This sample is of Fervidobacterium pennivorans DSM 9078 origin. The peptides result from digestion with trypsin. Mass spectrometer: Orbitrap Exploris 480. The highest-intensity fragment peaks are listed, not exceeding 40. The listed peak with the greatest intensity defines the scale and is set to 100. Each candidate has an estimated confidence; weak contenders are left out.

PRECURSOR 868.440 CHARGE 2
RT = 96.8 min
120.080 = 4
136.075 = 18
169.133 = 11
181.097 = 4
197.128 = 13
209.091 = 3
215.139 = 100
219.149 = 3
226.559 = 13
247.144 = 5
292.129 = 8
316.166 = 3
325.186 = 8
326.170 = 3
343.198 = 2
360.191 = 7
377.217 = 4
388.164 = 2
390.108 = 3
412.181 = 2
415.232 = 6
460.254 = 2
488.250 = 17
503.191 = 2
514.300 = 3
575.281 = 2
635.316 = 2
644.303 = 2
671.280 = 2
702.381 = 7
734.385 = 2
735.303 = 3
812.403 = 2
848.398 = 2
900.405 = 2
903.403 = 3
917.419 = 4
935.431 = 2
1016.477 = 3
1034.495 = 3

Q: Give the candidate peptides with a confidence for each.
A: FVVDNC[Carbamidomethyl]ISVPVYQPV
Conf.: firm

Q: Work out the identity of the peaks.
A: 120.080 (F immonium); 136.075 (Y immonium); 197.128 (y2-H2O); 215.139 (y2); 219.149 (a2); 247.144 (b2); 292.129 (YQ internal); 325.186 (y3-H2O); 326.170 (y3-NH3); 343.198 (y3); 360.191 (PVY internal); 388.164 (NC[Carbamidomethyl]I internal); 390.108 (DNC[Carbamidomethyl] internal); 488.250 (y4-H2O); 503.191 (DNC[Carbamidomethyl]I internal); 575.281 (b5); 702.381 (y6); 848.398 (b7); 917.419 (b8-H2O); 935.431 (b8); 1016.477 (b9-H2O); 1034.495 (b9)

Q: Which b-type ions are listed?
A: b2, b5, b7, b8 and b9.

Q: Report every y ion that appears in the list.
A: y2, y3 and y6.

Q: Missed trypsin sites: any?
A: None.